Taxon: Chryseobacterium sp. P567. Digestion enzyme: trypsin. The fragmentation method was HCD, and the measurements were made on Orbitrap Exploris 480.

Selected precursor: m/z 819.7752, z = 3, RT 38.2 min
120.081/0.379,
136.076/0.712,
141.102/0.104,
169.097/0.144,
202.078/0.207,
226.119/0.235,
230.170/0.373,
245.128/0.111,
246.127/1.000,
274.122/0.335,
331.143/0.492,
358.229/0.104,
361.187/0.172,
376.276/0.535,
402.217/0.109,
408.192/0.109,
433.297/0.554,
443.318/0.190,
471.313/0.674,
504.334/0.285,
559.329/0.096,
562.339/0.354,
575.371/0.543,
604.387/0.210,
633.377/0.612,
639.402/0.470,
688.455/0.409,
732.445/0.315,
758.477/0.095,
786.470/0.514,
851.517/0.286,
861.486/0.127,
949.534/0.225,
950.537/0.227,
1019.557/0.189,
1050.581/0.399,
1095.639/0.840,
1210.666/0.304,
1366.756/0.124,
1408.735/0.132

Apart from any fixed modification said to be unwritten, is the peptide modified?
Yes, report a TMT 6/10/11-plex tag on the N-terminus and a TMT 6/10/11-plex tag on K20.

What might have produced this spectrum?
(tmt)-AGIPAFYTPAGYGTEVAEGK(tmt)
Conf.: high
Not ruled out: nothing close

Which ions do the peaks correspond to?
120.081 Imm-F | 136.076 Imm-Y | 141.102 int PA-28 | 169.097 int PA | 226.119 int PAG | 230.170 cleaved tag | 358.229 b2 | 376.276 y1 | 433.297 y2 | 443.318 a3 | 471.313 b3 | 562.339 y3 | 633.377 y4 | 639.402 b5 | 732.445 y5 | 758.477 a6 | 786.470 b6 | 861.486 y6 | 949.534 b7 | 950.537 b7 iso1 | 1019.557 y8 | 1050.581 b8

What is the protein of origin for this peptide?
CoA transferase subunit A (EU348_08690, A0A411DLU1, Chryseobacterium indologenes), residues 113 to 132.

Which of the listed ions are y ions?
y1, y2, y3, y4, y5, y6 and y8.

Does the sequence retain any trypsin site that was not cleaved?
No missed cleavages.

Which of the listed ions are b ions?
b2, b3, b5, b6, b7 and b8.